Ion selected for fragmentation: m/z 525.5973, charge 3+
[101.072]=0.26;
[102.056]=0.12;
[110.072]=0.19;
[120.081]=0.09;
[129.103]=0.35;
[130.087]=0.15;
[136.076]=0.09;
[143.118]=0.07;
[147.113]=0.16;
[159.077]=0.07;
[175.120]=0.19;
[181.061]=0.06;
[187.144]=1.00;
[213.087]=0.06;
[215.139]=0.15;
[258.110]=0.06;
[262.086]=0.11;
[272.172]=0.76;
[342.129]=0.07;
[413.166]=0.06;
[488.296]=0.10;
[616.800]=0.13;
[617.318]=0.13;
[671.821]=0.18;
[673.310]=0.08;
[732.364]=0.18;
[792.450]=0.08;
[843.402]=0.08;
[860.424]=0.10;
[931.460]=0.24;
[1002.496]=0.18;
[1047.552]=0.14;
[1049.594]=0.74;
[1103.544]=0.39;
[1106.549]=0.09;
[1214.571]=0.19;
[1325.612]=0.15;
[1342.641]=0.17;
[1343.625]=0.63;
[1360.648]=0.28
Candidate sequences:
* TLQETAAQDEGQRK: firm
PTMs: none | Elemental formula: C63H107N21O26 | Theoretical neutral mass: 1573.7696 Da | Error: +0.3 ppm | Share of listed intensity explained: 61% | Cleavages seen: 9 of 13 | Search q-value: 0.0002 | Taxon: Trypanosoma brucei | Neutral mass: 1573.770 Da
Identified fragments:
ion	m/z
a2	187.144
y12-NH3	1343.625
y10	1103.544
y1-H2O	129.103
y12	1360.648
Q immonium	101.072
y8	931.460
y11-H2O	1214.571
y6	732.364
y9	1002.496
y12-H2O^2+	671.821
y12-H2O	1342.641
y1	147.113
b2	215.139
y1-NH3	130.087
y11^2+	616.800
E immonium	102.056
y7	860.424
y4	488.296
y7-NH3	843.402
internal QE	258.110

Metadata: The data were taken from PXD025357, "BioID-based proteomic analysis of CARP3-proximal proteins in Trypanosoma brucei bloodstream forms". Sampled organism(s): Trypanosoma brucei. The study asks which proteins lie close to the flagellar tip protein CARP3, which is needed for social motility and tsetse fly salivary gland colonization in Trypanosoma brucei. Sample conditions: material: cells; time: bloodstream form. Peptides were produced with trypsin as the protease. Spectra were acquired on Q Exactive. These are deconvoluted peaks, so an ion of higher charge, the precursor included, can appear at its 1+ m/z.